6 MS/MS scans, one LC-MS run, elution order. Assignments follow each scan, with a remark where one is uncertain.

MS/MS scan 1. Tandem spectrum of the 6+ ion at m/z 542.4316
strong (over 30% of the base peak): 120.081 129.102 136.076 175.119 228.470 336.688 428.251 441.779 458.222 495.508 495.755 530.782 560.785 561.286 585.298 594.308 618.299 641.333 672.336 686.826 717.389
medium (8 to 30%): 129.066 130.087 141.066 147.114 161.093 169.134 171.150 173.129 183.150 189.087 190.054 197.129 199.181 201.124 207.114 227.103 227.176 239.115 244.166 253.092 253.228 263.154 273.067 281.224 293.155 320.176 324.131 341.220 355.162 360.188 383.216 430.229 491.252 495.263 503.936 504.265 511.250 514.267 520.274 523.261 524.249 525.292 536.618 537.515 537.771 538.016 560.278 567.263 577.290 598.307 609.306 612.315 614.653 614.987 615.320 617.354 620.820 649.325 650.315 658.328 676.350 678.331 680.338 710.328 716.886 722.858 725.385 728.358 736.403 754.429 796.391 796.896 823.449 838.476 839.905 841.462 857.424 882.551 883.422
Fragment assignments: y1 at 175.119 | y10++ at 594.308 | y11++ at 658.328 | y12++ at 722.858 | y13++ at 796.391 | y14++ at 839.905 | y14+++ at 560.278 | y15++ at 883.422 | b9++ at 495.263 | b10++ at 530.782 | b11++ at 612.315 | b12++ at 676.350 | y10-H2O++ at 585.298 | y11-H2O++ at 649.325 | b5-NH3 at 511.250 | parent^5 at 650.315 | int. EQP at 355.162 | imm(F) at 120.081 | imm(Y) at 136.076 | y13++ iso1 at 796.896
Peptide call: KAEAQPVHQAYQMSSFEQPFRAPYHGSR isolated at M+2
Chance of being right: 0.90
Next best: none
Mods: none
From protein: Zinc finger protein 148 (ZNF148, Q9UQR1)
Measured neutral mass: 3248.546 Da (M+2 peak)

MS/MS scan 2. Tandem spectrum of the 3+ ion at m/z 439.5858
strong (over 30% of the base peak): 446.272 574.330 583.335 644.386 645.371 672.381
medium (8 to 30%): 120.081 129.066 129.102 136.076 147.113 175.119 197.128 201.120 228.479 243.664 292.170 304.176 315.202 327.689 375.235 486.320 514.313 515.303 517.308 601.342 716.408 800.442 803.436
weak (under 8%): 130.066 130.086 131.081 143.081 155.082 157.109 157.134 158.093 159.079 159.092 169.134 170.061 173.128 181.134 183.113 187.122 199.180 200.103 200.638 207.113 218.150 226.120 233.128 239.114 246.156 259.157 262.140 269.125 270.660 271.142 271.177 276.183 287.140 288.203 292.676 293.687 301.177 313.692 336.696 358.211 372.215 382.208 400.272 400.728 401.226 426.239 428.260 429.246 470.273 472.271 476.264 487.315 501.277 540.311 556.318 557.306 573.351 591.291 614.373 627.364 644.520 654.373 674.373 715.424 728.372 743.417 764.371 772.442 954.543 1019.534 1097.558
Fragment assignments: no assignments
Peptide call: unidentified
Measured neutral mass: 1315.736 Da

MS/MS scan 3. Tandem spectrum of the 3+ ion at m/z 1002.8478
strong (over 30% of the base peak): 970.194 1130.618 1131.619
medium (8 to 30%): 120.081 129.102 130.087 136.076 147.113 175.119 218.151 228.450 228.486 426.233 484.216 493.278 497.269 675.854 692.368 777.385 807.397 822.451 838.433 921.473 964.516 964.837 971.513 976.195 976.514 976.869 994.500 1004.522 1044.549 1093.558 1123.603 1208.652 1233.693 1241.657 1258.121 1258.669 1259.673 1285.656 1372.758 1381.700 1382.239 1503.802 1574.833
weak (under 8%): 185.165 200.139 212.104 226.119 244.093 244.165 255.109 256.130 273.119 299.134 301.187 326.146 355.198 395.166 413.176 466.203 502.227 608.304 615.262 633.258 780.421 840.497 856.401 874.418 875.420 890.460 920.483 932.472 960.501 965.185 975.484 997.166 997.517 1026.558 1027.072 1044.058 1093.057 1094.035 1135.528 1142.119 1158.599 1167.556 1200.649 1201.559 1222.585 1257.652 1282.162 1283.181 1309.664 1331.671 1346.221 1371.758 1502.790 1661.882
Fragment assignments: y1 at 147.113 | y2 at 218.151 | y4 at 493.278 | y5 at 608.304 | y7 at 822.451 | y12++ at 675.854 | y15++ at 838.433 | b8 at 840.497 | b12 at 1331.671 | b20++ at 1093.057 | b23++ at 1257.652 | y1-H2O at 129.102 | y1-NH3 at 130.087 | y2-H2O at 200.139 | b3-H2O++ at 175.119 | b12-H3PO4 at 1233.693 | b20-H3PO4++ at 1044.058 | b23-H3PO4++ at 1208.652 | b24-H3PO4++ at 1282.162 | b25-H3PO4++ at 1346.221 | parent-H3PO4+++ at 970.194 | parent-NH3+++ at 997.166 | imm(F) at 120.081 | b20++ iso1 at 1093.558
Peptide call: RIPSIVSSPLNS(ph)PLDRSGIDITDFQAK
Chance of being right: 0.60
Next best: RIPSIVSS(ph)PLNSPLDRSGIDITDFQAK, probability 0.10; RIPS(ph)IVSSPLNSPLDRSGIDITDFQAK, probability 0.05; RIPSIVS(ph)SPLNSPLDRSGIDITDFQAK, probability 0.05
The doubt is over which residue is modified.
From protein: Nuclear pore complex protein Nup153 (NUP153, P49790)
Measured neutral mass: 3005.522 Da

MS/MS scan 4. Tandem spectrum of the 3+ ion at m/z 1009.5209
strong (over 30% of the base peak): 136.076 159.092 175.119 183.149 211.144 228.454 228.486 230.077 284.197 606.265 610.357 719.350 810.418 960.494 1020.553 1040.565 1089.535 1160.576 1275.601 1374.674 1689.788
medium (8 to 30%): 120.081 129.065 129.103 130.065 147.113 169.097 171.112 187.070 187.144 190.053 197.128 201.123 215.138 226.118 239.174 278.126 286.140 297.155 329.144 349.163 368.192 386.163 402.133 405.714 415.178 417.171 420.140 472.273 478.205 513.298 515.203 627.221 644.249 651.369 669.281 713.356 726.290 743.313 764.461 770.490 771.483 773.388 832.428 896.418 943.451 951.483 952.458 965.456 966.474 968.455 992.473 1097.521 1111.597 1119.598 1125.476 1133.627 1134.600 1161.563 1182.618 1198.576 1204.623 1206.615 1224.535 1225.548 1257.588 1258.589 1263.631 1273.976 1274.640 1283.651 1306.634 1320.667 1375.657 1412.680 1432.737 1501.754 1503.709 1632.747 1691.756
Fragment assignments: y1 at 147.113 | y5 at 513.298 | y6 at 610.357 | y7 at 713.356 | y8 at 810.418 | y8++ at 405.714 | y10 at 1020.553 | b2 at 171.112 | b3 at 284.197 | b9 at 764.461 | b15 at 1432.737 | y1-H2O at 129.103 | y26-H2O++ at 1257.588 | y27-NH3++ at 1306.634 | b16-H2O at 1501.754 | int. PAG at 226.118 | int. PAGA at 297.155 | int. PAGAA at 368.192 | int. QQE at 386.163 | int. PGQQEE at 669.281 | imm(W) at 159.092
Peptide call: GLLLPAGAAPGQQEESWGGSVPLPCPPPATK isolated at M+1
Chance of being right: 0.90
Next best: none
Mods: none
From protein: Male-specific lethal 1 homolog (MSL1, Q68DK7)
Measured neutral mass: 3025.541 Da (M+1 peak)

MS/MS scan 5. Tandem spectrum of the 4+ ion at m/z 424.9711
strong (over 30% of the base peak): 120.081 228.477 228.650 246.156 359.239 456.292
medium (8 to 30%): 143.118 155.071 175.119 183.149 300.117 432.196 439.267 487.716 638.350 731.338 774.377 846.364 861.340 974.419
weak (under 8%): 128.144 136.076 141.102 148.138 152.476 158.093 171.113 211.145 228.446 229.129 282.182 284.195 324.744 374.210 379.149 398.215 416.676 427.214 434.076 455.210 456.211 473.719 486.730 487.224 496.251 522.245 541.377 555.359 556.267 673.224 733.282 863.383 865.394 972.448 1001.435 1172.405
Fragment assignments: y1 at 175.119 | y2 at 246.156 | y3 at 359.239 | y4 at 456.292 | y4++ at 228.650 | y5 at 555.359 | b2 at 171.113 | b3 at 284.195 | b6 at 731.338 | b7 at 846.364 | b8 at 974.419 | y1-NH3 at 158.093 | y2-NH3 at 229.129 | y4-NH3 at 439.267 | a2 at 143.118 | int. PL-CO at 183.149 | int. PL at 211.145 | int. PLA at 282.182 | imm(F) at 120.081
Peptide call: LGLEFFDQPAVPLAR + an aluminium ion in place of three protons (+23.958 Da) (site open)
Chance of being right: 0.90
Next best: none
From protein: DNA-3-methyladenine glycosylase (MPG, P29372)
Measured neutral mass: 1695.855 Da

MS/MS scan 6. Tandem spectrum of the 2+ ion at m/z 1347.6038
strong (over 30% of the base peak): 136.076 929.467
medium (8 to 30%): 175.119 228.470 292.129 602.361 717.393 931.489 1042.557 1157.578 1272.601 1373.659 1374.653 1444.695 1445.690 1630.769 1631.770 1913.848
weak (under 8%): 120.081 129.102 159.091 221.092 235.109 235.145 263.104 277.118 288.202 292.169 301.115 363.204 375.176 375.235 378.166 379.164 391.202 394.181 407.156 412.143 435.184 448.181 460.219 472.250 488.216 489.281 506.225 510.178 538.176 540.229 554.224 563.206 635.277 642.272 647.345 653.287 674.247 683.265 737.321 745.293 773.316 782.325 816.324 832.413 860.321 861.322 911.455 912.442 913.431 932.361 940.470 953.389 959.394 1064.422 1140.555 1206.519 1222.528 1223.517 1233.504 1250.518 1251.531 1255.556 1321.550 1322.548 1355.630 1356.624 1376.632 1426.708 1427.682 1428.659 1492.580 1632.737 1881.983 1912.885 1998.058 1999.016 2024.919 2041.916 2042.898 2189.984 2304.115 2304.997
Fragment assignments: y1 at 175.119 | y2 at 288.202 | y3 at 375.235 | y4 at 489.281 | y5 at 602.361 | y6 at 717.393 | y7 at 832.413 | y8 at 929.467 | y9 at 1042.557 | y10 at 1157.578 | y11 at 1272.601 | y12 at 1373.659 | y13 at 1444.695 | y14 at 1630.769 | y17 at 1912.885 | y18 at 2041.916 | b3 at 292.129 | b4 at 391.202 | b5 at 506.225 | b6 at 653.287 | b7 at 782.325 | b9 at 953.389 | b10 at 1064.422 | b11 at 1250.518 | b12 at 1321.550 | y4-NH3 at 472.250 | y8-H2O at 911.455 | y8-NH3 at 912.442 | y10-NH3 at 1140.555 | y11-NH3 at 1255.556 | y12-H2O at 1355.630 | y12-NH3 at 1356.624 | y13-H2O at 1426.708 | y13-NH3 at 1427.682 | y18-NH3 at 2024.919 | b5-H2O at 488.216 | b6-H2O at 635.277 | b11-NH3 at 1233.504 | a4 at 363.204 | int. GY at 221.092 | int. DF-CO at 235.109 | int. DF at 263.104 | int. FE at 277.118 | int. ENG at 301.115 | int. YVD at 378.166 | int. ENGQ(-nh3) at 412.143 | int. GYVD at 435.184 | int. FENG at 448.181 | int. PDDLNS at 642.272 | imm(F) at 120.081 | imm(Y) at 136.076 | imm(W) at 159.091 | b11 iso1 at 1251.531 | b12 iso1 at 1322.548 | y12 iso1 at 1374.653 | y13 iso1 at 1445.690 | y14 iso1 at 1631.770
Peptide call: AGYVDFENGQ(-nh3)WATDDIPDDLNSIR
Chance of being right: 0.55
Next best: AGYVDFEN(-nh3)GQWATDDIPDDLNSIR, probability 0.15
The doubt is over which residue is modified.
Measured neutral mass: 2693.193 Da

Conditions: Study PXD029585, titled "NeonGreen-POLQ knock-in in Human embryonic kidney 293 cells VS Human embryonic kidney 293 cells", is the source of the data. Species of origin: Homo sapiens. The sample: strain: HEK-293T; material: nuclear extract; extract: mNeonGreen-Trap immunoprecipitation. The protease here was trypsin. Instrument = Orbitrap Exploris 480; fragmentation = HCD.